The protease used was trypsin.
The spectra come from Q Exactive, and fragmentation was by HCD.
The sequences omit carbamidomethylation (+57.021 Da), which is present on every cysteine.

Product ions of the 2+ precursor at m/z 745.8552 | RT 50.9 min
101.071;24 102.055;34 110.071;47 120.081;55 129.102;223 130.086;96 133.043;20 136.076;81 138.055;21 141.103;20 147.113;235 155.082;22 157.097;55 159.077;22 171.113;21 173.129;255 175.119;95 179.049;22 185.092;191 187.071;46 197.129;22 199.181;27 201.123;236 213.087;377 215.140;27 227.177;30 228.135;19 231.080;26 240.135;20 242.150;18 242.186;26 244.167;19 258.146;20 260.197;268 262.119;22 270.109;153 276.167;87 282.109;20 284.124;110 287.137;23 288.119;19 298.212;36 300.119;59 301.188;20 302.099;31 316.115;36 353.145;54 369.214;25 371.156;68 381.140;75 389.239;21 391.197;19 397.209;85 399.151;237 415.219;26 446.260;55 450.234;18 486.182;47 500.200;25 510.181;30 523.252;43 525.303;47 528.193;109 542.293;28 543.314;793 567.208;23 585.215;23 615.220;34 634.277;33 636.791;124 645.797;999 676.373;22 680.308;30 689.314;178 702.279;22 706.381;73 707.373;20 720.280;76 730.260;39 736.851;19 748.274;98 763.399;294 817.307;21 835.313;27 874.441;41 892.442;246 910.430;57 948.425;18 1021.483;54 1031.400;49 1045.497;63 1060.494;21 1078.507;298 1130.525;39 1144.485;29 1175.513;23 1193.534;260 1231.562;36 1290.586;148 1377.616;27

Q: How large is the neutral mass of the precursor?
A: The expression (m/z − 1.00728) × 2 evaluates to 1489.696 Da.

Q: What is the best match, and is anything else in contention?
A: ISPDGEEGYPGELK
Conf.: 0.99
Could also be: nothing close

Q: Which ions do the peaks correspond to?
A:
102.055,imm E
129.102,y1-H2O
130.086,y1-NH3
136.076,imm Y
147.113,y1
155.082,internal-PG
157.097,internal-SP-CO
159.077,internal-GE-CO
173.129,a2
185.092,internal-SP
187.071,internal-GE
201.123,b2
213.087,internal-PD
242.186,y2-H2O
260.197,y2
270.109,internal-PDG
282.109,internal-SPD-H2O
284.124,internal-PGE
300.119,internal-SPD
302.099,internal-DGE
316.115,internal-GEE
389.239,y3
397.209,internal-PGEL
399.151,internal-PDGE
446.260,y4
525.303,y5-H2O
528.193,internal-PDGEE
543.314,y5
585.215,internal-PDGEEG
636.791,y12-H2O(2+)
645.797,y12(2+)
680.308,y13-H2O(2+)
689.314,y13(2+)
706.381,y6
736.851,precursor-H2O(2+)
763.399,y7
892.442,y8
1021.483,y9
1060.494,y10-H2O
1078.507,y10
1175.513,y11-H2O
1193.534,y11
1290.586,y12
1377.616,y13

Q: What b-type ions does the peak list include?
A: b2.

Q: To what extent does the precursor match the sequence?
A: The computed m/z is 745.8541; the error is therefore +1.5 ppm.

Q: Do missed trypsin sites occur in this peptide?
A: No missed cleavages.

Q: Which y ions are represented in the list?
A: y1, y2, y3, y4, y5, y6, y7, y8, y9, y10, y11, y12 and y13.